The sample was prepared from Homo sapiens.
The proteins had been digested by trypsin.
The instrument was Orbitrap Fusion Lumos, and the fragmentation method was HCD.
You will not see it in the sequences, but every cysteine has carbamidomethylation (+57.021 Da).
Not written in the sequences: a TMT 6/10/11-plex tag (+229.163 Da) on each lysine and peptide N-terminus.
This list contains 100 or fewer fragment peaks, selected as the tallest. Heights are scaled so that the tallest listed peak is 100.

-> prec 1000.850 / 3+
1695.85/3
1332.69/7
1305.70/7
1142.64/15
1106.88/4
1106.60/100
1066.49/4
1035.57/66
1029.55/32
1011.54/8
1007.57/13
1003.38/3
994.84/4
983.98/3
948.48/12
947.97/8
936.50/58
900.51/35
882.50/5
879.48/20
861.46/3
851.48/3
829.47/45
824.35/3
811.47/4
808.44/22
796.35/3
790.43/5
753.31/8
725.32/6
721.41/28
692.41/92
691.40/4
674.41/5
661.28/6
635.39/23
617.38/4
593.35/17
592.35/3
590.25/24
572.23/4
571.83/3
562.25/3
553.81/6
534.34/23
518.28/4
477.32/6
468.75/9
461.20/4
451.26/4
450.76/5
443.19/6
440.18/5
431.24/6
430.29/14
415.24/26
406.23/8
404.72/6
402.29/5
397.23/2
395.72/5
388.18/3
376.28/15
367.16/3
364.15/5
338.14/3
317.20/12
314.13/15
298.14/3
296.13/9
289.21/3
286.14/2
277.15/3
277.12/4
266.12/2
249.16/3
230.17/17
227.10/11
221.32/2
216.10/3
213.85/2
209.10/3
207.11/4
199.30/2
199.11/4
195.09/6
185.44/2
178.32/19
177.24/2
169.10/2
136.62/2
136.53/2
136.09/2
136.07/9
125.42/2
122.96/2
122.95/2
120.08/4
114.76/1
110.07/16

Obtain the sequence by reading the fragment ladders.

The precursor appears at m/z 1000.850 with charge 3+; its neutral mass is 2999.528 Da.

The y series goes from the C-terminus, and its starting value is water plus a proton (19.018):
y1 376.28: +357.26 = K(+229.16)
y2 477.32: +101.04 = T
y3 534.34: +57.02 = G
y4 635.39: +101.05 = T
y5 692.41: +57.02 = G
y6 829.47: +137.06 = H
y7 900.51: +71.04 = A
y8 1029.55: +129.04 = E
y9 1142.64: +113.09 = L/I
y10 1305.70: +163.06 = Y
MH+ exceeds the last y ion by 1694.84, corresponding to an open gap

From a start of one proton (1.007), the b ions read from the N-terminal end:
b1 317.20: +316.19 = S with the terminal +229.16
b2 430.29: +113.09 = L/I
b3 593.35: +163.06 = Y
b4 721.41: +128.06 = Q
b5 808.44: +87.03 = S
b6 879.48: +71.04 = A
b7 936.50: +57.02 = G
b8 1035.57: +99.07 = V
b9 1106.60: +71.03 = A
b11 1332.69: +226.09 = a gap that could be E + P

Given the precursor mass, the b ion at 1332.69 and the y ion at 1305.70 break bonds that are 363.15 apart: an open gap

The steps fix SLYQSAGVA(226.09 Da)(363.15 Da)YLEAHGTGTK, where a mass stands for residues that they leave open. Read L as L or I.

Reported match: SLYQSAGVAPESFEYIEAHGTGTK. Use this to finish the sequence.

226.09 = PE (calculated 226.095)
363.15 = SFE (calculated 363.143)
The whole peptide comes to 2999.528 Da, against 2999.528 measured.

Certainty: secure, 99%
Assignments: 110.07 is Imm-H, 120.08 is Imm-F, 136.07 is Imm-Y, 169.10 is int AP, 195.09 is int HG, 199.11 is int PE-CO, 209.10 is int AH, 216.10 is int QS, 227.10 is int PE, 230.17 is whole tag, 249.16 is int LY-CO, 266.12 is int AHG, 277.12 is int FE, 277.15 is int LY, 289.21 is a1, 296.13 is int PES-H2O, 298.14 is int APE, 314.13 is int PES, 317.20 is b1, 338.14 is int EAH, 364.15 is int ESF, 376.28 is y1, 402.29 is a2, 406.23 is y6-H2O++, 415.24 is y6++, 430.29 is b2, 440.18 is int FEY, 450.76 is y7++, 461.20 is int PESF, 477.32 is y2, 534.34 is y3, 571.83 is y9++, 590.25 is int PESFE, 593.35 is b3, 617.38 is y4-H2O, 635.39 is y4, 674.41 is y5-H2O, 692.41 is y5, 721.41 is b4, 753.31 is int PESFEY, 790.43 is b5-H2O, 808.44 is b5, 811.47 is y6-H2O, 829.47 is y6, 851.48 is a6, 861.46 is b6-H2O, 879.48 is b6, 882.50 is y7-H2O, 900.51 is y7, 936.50 is b7, 947.97 is y15++, 948.48 is y15++ 13C, 994.84 is prec-H2O+++, 1007.57 is a8, 1011.54 is y8-H2O, 1029.55 is y8, 1035.57 is b8, 1106.60 is b9, 1142.64 is y9, 1305.70 is y10, 1332.69 is b11, 1695.85 is b14